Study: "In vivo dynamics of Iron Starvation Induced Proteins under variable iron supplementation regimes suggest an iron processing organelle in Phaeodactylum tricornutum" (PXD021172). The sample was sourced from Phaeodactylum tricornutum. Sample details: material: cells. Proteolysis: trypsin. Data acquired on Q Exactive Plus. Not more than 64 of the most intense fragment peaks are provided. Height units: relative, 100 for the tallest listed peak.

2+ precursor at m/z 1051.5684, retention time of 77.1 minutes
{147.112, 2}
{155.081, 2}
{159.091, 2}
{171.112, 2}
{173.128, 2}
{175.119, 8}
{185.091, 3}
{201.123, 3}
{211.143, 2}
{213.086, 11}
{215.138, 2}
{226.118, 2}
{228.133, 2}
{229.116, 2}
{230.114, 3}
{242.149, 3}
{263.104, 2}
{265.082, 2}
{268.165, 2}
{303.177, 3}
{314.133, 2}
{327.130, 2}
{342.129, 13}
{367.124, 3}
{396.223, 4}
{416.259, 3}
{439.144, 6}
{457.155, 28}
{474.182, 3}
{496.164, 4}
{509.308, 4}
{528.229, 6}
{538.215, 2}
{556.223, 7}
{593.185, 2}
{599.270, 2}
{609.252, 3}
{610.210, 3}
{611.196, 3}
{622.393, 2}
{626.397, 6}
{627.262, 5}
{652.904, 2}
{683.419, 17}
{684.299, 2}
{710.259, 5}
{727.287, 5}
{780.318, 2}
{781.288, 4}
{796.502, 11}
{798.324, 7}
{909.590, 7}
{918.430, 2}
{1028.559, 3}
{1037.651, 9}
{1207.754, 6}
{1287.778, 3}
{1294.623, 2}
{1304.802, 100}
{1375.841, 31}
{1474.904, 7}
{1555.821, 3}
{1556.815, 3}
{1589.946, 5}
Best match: GNPDEDVAPGLQILGPILQR [almost certain]
Modifications: none
Molecular formula: C92H152N26O30
Calculated mass: 2101.1168 Da
Mass error: +2.6 ppm
Share of listed intensity explained: 83%
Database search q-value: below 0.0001
Protein's organism: Phaeodactylum tricornutum
Observed mass: 2101.122 Da
Residues whose order the peaks leave open: G1-E5, G10-L11, P16-I17
Annotation:
175.12  y1 +R
303.18  y2 +Q
416.26  y3 +L
626.40  y5 +PI
683.42  y6 +G
796.50  y7 +L
909.59  y8 +I
1037.65  y9 +Q
1207.75  y11 +GL
1304.80  y12 +P
652.90  y12++
1375.84  y13 +A
1474.90  y14 +V
1589.95  y15 +D
727.29  b7
798.32  b8 +A
1287.78  y12-NH3
367.12  b4-NH3
496.16  b5-NH3
610.21  b6-H2O
611.20  b6-NH3
710.26  b7-NH3
780.32  b8-H2O
155.08  int. PG
171.11  int. VA
185.09  int. PD-CO
211.14  int. PI
213.09  int. PD
226.12  int. APG
242.15  int. LQ
268.17  int. VAP
327.13  int. NPD
342.13  int. PDE
396.22  int. PGLQ
457.16  int. PDED
509.31  int. PGLQI
556.22  int. PDEDV
622.39  int. PGLQIL
627.26  int. PDEDVA